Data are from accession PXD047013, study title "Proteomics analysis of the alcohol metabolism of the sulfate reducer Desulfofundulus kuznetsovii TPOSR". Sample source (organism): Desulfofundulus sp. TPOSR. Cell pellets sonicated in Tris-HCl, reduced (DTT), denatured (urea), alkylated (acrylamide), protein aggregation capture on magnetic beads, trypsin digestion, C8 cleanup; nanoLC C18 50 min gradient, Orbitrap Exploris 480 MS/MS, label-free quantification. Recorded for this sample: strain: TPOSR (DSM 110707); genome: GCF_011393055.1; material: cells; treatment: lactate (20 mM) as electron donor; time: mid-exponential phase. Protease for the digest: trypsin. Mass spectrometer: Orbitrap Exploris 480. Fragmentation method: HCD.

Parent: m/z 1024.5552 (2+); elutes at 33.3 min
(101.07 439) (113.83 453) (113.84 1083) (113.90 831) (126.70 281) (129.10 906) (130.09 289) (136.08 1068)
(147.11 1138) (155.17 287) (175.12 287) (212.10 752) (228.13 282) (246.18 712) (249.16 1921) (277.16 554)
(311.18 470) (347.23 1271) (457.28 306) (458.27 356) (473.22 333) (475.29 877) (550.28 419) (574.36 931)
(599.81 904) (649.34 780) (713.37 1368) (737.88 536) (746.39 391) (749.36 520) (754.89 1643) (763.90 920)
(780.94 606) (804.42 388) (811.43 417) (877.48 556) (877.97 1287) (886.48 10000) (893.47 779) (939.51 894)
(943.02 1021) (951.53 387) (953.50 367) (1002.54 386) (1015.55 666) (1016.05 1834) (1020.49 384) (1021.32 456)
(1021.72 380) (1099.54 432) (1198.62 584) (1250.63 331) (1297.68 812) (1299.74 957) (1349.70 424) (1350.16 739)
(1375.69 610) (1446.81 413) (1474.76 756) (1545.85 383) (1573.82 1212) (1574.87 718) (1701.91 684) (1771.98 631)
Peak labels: {"147.11": "y1 +K", "246.18": "y2 +V", "347.23": "y3 +T", "475.29": "y4 +Q", "574.36": "y5 +V", "1299.74": "y11", "1446.81": "y12 +F", "780.94": "y13 2+ +N", "1771.98": "y15 +PN", "886.48": "y15 2+", "943.02": "y16 2+ +L", "277.16": "b2 +YL", "749.36": "b6", "1002.54": "b8 +PR", "1375.69": "b11 +FPE", "1474.76": "b12 +V", "737.88": "b12 2+", "1573.82": "b13 +V", "1701.91": "b14 +Q", "129.10": "y1-H2O", "130.09": "y1-NH3", "457.28": "y4-H2O", "458.27": "y4-NH3", "877.48": "y15-H2O 2+", "877.97": "y15-NH3 2+", "893.47": "b15-NH3 2+", "249.16": "a2", "1015.55": "precursor-H2O 2+", "1016.05": "precursor-NH3 2+", "212.10": "int. PN", "228.13": "int. VQ", "473.22": "int. PNNF", "101.07": "imm. Q", "136.08": "imm. Y"}
Best candidate: YLPNNFPRFPEVVQTVK (99%)
Modified residues: none; Precursor error: +3.3 ppm; Bond coverage: 12 of 16; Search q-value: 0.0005; Source protein: Dissimilatory sulfite reductase beta subunit (SAMN02745219_00873, A0A1M6DA33); Protein positions: 305-321; Precursor neutral mass: 2047.096 Da; Termini: one end was not made by the enzyme; Order not fixed by the main ion series: P3-N4, P7-R8, F9-E11